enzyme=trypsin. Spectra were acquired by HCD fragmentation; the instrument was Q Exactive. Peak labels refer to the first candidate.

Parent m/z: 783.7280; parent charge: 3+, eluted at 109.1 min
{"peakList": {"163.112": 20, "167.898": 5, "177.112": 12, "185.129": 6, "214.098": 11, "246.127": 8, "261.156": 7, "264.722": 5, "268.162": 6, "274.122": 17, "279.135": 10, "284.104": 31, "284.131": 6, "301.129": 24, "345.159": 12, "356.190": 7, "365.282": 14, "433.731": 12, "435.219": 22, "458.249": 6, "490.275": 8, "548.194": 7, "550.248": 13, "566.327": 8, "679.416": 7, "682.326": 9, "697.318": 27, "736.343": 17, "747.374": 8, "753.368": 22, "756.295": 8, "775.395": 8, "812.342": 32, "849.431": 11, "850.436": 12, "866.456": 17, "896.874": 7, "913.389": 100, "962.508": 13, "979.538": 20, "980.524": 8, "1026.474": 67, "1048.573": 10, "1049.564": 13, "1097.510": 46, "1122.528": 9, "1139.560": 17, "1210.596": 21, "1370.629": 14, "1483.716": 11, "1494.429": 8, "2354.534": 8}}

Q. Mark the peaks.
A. 185.129 = int(AI), 246.127 = int(LC(cam)-CO), 261.156 = y2, 274.122 = int(LC(cam)), 284.104 = b2-NH3, 301.129 = b2, 345.159 = int(C(cam)LA), 435.219 = y4, 550.248 = y5, 566.327 = int(PLGNAI), 682.326 = b6, 697.318 = y6, 736.343 = b7-NH3, 753.368 = b7, 812.342 = y7, 849.431 = b8-NH3, 850.436 = b8-NH3 iso1, 866.456 = b8, 913.389 = y8, 962.508 = b9-NH3, 979.538 = b9, 1026.474 = y9, 1097.510 = y10, 1122.528 = b10-NH3, 1139.560 = b10, 1210.596 = y11, 1370.629 = y12, 1483.716 = y13

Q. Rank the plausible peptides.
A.
  WNPLGNAILC(cam)LAITDFDSSNK [99%]

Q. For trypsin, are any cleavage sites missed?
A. Missed sites: 0.